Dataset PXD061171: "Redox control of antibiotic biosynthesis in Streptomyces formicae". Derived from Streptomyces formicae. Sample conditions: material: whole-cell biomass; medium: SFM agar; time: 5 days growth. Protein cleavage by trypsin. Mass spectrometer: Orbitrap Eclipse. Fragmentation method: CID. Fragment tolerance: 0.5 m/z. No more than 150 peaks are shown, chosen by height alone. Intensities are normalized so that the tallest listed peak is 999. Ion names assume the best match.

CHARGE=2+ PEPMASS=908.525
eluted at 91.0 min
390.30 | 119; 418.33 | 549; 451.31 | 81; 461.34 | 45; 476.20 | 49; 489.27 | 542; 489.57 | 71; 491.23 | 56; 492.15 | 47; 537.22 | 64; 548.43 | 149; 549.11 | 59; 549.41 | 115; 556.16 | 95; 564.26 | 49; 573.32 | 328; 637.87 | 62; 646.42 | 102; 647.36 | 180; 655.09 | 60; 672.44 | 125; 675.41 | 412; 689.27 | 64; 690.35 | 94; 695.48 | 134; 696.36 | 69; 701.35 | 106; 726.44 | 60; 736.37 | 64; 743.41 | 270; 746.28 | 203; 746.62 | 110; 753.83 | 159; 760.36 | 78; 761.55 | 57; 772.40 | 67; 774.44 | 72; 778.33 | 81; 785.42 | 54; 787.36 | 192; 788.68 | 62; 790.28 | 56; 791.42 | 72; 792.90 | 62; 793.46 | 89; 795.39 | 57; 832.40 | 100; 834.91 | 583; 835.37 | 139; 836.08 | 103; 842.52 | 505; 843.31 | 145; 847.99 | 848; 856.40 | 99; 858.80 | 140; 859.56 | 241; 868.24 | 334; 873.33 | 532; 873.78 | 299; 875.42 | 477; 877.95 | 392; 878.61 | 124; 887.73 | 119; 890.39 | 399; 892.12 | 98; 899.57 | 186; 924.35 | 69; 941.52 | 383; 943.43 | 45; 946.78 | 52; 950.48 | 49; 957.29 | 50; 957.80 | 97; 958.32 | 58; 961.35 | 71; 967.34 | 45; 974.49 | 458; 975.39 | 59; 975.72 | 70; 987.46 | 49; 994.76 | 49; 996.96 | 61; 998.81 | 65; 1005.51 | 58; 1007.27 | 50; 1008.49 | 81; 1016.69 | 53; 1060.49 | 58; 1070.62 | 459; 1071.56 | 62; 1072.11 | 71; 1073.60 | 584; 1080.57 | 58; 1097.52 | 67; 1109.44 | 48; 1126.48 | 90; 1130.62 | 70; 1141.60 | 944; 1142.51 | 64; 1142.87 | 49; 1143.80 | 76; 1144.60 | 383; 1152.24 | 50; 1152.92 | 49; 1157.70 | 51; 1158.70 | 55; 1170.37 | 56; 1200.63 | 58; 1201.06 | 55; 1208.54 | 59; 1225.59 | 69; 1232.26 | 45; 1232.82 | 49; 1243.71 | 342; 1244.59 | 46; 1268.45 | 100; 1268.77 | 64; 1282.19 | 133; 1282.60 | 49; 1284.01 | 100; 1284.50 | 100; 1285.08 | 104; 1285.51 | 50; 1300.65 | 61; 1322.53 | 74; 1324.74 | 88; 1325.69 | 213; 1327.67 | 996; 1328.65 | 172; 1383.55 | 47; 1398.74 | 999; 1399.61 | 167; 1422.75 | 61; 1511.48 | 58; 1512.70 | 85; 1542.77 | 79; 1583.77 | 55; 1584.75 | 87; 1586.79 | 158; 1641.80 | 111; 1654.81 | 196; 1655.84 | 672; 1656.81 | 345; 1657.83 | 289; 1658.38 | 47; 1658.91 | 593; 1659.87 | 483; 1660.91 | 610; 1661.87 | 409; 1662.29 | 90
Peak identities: y5 (573.32) | y6 +V (672.44) | y7 +A (743.41) | y8 +V (842.52) | y9 +V (941.52) | y10 +E (1070.62) | y11 +A (1141.60) | y12 +W (1327.67) | y13 +A (1398.74) | b1 +[+304.2071]-L (418.33) | b2 +A (489.27) | b3 +W (675.41) | b4 +A (746.28) | b5 +E (875.42) | b6 +V (974.49) | b7 +V (1073.60) | b8 +A (1144.60) | b9 +V (1243.71) | b10 +G (1300.65) | b12 +QN (1542.77) | b13 +V (1641.80) | y5-NH3 (556.16) | y7-NH3 (726.44) | a1 (390.30) | a2 (461.34) | a3 (647.36) | parent-H2O²⁺ (899.57) | b6 M+1 (975.39) | y10 M+1 (1071.56) | y11 M+1 (1142.51) | b9 M+1 (1244.59) | y12 M+1 (1328.65) | y13 M+1 (1399.61)
Matches:
1) [+304.2071]-LAWAEVVAVGQNVR, 0.99
Formula: C76[13C]7H135N21[15N]2O22; Monoisotopic mass: 1815.0328 Da; Backbone bonds with an ion: 12 of 13; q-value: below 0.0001; Neutral mass: 1815.035 Da; Residues whose order the peaks leave open: Q11-N12